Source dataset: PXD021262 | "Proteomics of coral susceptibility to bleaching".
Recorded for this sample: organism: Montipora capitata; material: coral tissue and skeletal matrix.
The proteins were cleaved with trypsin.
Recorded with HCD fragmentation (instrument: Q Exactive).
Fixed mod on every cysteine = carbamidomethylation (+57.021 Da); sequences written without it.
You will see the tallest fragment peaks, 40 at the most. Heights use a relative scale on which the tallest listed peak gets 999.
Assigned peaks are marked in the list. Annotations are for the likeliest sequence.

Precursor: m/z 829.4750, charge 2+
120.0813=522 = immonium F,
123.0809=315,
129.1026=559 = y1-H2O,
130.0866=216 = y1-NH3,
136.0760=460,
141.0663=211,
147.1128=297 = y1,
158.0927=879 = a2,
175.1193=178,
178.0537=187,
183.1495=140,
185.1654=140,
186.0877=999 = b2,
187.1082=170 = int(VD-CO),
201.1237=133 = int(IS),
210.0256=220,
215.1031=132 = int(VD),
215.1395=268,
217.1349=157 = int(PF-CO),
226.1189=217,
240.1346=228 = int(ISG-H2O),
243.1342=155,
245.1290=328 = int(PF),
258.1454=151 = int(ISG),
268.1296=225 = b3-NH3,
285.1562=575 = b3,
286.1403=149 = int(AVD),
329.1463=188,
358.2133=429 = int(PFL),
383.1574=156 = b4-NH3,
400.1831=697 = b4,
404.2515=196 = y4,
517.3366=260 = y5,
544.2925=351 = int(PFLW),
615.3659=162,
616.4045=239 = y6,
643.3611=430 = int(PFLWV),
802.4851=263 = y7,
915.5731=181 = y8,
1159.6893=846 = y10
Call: NAVDVPFLWVISGLK
Probability correct: 99%
Mods: none; Theoretical neutral mass: 1656.9239 Da; Precursor mass error: +6.9 ppm; Explained intensity: 77%; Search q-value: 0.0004; Precursor neutral mass: 1656.935 Da; Stretches of unproven order: N1-A2, P6-F7, S12-L14